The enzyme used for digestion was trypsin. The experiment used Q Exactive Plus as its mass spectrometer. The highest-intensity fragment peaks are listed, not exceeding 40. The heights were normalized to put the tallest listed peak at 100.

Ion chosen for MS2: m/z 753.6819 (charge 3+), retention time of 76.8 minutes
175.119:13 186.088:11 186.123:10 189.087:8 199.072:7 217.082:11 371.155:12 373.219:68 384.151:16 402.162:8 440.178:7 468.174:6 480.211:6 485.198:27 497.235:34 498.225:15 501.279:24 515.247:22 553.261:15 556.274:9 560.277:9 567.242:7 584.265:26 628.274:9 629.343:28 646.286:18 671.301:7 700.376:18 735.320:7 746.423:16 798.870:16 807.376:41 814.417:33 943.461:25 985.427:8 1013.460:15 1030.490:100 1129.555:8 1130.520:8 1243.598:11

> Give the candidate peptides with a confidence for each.
ESANLMPGSENVSENAQQPTR, 99%

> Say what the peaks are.
| m/z | ion |
|---|---|
| 175.119 | y1 |
| 373.219 | y3 |
| 501.279 | y4 |
| 629.343 | y5 |
| 700.376 | y6 |
| 814.417 | y7 |
| 943.461 | y8 |
| 1030.490 | y9 |
| 1129.555 | y10 |
| 1243.598 | y11 |
| 807.376 | y15 2+ |
| 217.082 | b2 |
| 402.162 | b4 |
| 515.247 | b5 |
| 646.286 | b6 |
| 1013.460 | y9-NH3 |
| 556.274 | y10-H2O 2+ |
| 798.870 | y15-NH3 2+ |
| 199.072 | b2-H2O |
| 384.151 | b4-H2O |
| 497.235 | b5-H2O |
| 498.225 | b5-NH3 |
| 628.274 | b6-H2O |
| 189.087 | a2 |
| 186.088 | internal AN |
| 371.155 | internal PGSE |
| 485.198 | internal PGSEN |
| 584.265 | internal PGSENV |